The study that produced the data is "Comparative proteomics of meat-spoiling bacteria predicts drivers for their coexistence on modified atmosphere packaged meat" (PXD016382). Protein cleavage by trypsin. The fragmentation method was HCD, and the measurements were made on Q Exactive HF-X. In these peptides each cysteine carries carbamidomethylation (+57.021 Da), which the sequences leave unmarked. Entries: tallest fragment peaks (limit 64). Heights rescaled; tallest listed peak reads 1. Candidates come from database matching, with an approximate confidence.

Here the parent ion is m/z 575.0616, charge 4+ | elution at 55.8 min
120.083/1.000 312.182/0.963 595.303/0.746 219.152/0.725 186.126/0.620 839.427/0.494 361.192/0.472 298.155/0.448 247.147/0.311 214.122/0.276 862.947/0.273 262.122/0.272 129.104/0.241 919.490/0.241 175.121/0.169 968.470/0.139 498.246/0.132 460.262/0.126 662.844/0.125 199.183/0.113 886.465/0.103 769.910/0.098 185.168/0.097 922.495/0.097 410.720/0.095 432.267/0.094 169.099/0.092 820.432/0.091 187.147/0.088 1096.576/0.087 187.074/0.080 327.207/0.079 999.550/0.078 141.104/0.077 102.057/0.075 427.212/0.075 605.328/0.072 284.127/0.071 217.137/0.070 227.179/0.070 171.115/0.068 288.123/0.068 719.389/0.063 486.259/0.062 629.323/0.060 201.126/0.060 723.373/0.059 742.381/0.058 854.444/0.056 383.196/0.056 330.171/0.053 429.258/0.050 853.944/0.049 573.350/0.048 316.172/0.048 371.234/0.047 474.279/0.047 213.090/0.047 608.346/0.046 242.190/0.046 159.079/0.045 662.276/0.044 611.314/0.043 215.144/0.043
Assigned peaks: 175.121 (y1 +R); 312.182 (y2 +H); 427.212 (y3 +D); 498.246 (y4 +A); 595.303 (y5 +P); 298.155 (y5 2+); 839.427 (y7 +PF); 968.470 (y8 +E); 1096.576 (y9 +K); 605.328 (y10 2+ +L); 662.844 (y11 2+ +D); 719.389 (y12 2+ +I); 769.910 (y13 2+ +T); 862.947 (y15 2+ +GE); 919.490 (y16 2+ +L); 247.147 (b2 +VF); 361.192 (b3 +N); 460.262 (b4 +V); 573.350 (b5 +L); 853.944 (y15-H2O 2+); 742.381 (b7-NH3); 219.152 (a2); 432.267 (a4); 141.104 (internal PA-CO); 159.079 (internal GE-CO); 169.099 (internal PA); 171.115 (internal LG); 186.126 (internal NV-CO); 187.074 (internal GE); 187.147 (internal TI-CO); 214.122 (internal NV); 215.144 (internal TI); 242.190 (internal LK); 262.122 (internal FN); 284.127 (internal PAD); 288.123 (internal GET); 316.172 (internal FPA); 327.207 (internal NVL); 330.171 (internal TID); 371.234 (internal LKE); 474.279 (internal FNVL); 486.259 (internal DLKE); 102.057 (Imm-E); 120.083 (Imm-F); 854.444 (y15-H2O 2+ isotope)
Best hit: VFNVLGETIDLKEPFPADHR [0.99]
Chemical formula: C105H161N27O31
Theoretical neutral mass: 2296.1852 Da
Cleavages seen: 16 of 19
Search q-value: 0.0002
Species: Carnobacterium divergens
Precursor neutral mass: 2296.217 Da
Residues whose order the peaks leave open: V1-F2, G6-E7, P14-F15